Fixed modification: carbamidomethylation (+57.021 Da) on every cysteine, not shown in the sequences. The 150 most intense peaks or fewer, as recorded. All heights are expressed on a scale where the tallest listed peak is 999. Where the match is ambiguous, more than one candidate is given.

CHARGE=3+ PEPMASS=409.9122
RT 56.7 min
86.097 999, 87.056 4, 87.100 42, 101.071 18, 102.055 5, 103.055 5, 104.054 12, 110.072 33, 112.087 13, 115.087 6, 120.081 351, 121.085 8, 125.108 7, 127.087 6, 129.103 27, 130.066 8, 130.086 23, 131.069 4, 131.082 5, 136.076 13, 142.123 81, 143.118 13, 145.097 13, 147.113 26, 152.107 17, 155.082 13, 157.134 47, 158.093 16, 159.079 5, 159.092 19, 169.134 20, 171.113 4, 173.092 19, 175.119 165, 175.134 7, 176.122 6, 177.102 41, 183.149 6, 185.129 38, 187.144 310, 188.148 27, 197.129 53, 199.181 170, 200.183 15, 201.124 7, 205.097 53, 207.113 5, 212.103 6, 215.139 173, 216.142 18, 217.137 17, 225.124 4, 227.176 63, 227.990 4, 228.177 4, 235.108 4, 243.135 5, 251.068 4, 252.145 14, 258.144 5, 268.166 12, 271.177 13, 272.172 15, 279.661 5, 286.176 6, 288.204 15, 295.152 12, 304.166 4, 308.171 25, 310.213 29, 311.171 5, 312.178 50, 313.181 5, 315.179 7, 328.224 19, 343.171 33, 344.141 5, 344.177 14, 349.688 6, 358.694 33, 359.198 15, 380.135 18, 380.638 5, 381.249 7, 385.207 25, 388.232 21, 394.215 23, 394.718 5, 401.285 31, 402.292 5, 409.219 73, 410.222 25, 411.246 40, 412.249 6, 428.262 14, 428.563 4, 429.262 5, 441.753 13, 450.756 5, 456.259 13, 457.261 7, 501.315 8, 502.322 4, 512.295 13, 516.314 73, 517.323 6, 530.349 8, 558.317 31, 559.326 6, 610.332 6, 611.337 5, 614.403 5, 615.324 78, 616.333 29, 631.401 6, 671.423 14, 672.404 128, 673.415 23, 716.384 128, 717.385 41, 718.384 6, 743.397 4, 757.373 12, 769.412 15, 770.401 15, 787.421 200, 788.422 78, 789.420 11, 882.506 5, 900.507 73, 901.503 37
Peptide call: ITIIATGFVHR
Probability correct: 99%
Modifications: none
Calculated monoisotopic mass: 1226.7135 Da
Explained intensity: 73%
Bonds covered: 8 of 10
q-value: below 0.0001
Observed mass: 1226.715 Da
Residues the ladder does not order: I1-T2, F8-V9
Fragment matches:
mz,ion
86.10,Imm-L/I
87.10,Imm-L/I 13C
110.07,Imm-H
112.09,Imm-R-NH3
120.08,Imm-F
121.09,Imm-F 13C
145.10,int AT-CO
155.08,int AT-H2O
157.13,int IA-CO
158.09,y1-NH3
173.09,int AT
175.12,y1
176.12,y1 13C
185.13,int IA
187.14,a2
188.15,a2 13C
197.13,b2-H2O
199.18,int II-CO
200.18,int II-CO 13C
215.14,b2
216.14,b2 13C
227.18,int II
228.18,int II 13C
268.17,int IAT-H2O
279.66,y4^2
286.18,int IAT
295.15,y2-NH3
308.17,y5^2
310.21,b3-H2O
312.18,y2
313.18,y2 13C
328.22,b3
349.69,y6-H2O^2
358.69,y6^2
359.20,y6^2 13C
385.21,y7-H2O^2
394.22,y7^2
394.72,y7^2 13C
441.75,y8-H2O^2
450.76,y8^2
558.32,y4
559.33,y4 13C
716.38,y6
717.39,y6 13C
718.38,y6 13C2
769.41,y7-H2O
770.40,y7-NH3
787.42,y7
788.42,y7 13C
789.42,y7 13C2
900.51,y8
901.50,y8 13C
Probably mixed in: FGVDIIR/2 at m/z 410.24, with b2 205.10, y2 288.20, b3 304.17, y3 401.29, y4 516.31, y6 672.40

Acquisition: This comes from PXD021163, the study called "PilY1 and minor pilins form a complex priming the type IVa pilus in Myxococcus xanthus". Species of origin: Myxococcus xanthus DK 1622. The sample: strain: DK1622 derivative. The sample was digested using trypsin. Recorded on Q Exactive.